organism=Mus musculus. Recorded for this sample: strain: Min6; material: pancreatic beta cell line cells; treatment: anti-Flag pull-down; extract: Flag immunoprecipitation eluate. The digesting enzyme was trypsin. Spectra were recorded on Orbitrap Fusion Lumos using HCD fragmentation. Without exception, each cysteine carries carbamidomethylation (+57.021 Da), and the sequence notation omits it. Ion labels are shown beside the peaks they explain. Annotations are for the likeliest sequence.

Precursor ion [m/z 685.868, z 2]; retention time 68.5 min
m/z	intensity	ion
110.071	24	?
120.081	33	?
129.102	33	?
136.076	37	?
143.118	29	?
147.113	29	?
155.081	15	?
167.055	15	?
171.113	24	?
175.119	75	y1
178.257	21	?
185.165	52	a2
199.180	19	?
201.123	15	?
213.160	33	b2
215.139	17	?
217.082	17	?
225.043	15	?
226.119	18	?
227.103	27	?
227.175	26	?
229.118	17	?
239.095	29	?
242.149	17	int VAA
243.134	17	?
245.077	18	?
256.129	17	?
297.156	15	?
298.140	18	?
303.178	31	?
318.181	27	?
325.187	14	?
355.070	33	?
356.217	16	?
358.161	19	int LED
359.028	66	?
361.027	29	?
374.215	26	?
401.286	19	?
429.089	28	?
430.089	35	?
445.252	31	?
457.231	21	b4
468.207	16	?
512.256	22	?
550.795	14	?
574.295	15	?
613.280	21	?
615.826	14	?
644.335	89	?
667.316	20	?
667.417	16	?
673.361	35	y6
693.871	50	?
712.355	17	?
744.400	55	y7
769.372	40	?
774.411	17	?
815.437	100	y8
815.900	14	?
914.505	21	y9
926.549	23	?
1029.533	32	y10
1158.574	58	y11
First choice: VLEDVAAAEQGLR
Match probability: 99%
Modified residues: none
Molecular formula: C58H99N17O21
Matched intensity: 29%
Cleavages seen: 7 of 12
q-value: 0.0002
Protein's organism: Mus musculus
Neutral mass: 1369.721 Da
Order not fixed by the main ion series: V1-L2, A8-L12